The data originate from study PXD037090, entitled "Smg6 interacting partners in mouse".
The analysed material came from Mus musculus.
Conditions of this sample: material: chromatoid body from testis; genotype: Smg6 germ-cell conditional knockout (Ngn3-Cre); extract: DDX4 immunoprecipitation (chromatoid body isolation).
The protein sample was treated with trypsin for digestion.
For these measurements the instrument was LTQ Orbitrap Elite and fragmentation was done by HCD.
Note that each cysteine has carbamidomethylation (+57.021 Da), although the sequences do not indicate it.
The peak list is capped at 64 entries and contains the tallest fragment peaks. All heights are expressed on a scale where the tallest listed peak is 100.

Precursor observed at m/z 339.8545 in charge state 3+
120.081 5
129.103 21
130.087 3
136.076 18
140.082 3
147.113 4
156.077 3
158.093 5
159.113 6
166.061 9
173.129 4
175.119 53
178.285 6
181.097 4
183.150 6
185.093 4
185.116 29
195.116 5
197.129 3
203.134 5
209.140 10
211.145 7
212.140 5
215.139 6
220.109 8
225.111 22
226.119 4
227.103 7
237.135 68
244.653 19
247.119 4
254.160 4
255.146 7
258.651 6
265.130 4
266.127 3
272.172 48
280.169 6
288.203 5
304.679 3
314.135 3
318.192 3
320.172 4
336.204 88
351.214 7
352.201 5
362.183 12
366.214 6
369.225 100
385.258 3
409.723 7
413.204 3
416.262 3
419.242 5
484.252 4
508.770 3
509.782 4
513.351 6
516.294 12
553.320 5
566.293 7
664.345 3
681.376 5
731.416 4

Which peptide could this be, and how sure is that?
* VHVPTDPPR: 0.99

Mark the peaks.
y1 (175.119), y2 (272.172), y3 (369.225), y3++ (185.116), y4 (484.252), b2 (237.135), b3 (336.204), y1-NH3 (158.093), y2-H2O (254.160), y2-NH3 (255.146), y3-H2O (351.214), y3-NH3 (352.201), y6-H2O (664.345), b3-H2O (318.192), b5-H2O (516.294), b5-H2O++ (258.651), a2 (209.140), VP internal (197.129), PTD internal (314.135), VPTD internal (413.204)

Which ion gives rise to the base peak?
The ion observed at m/z 369.225 is y3. It represents the last 3 residues (PPR), charge 1+.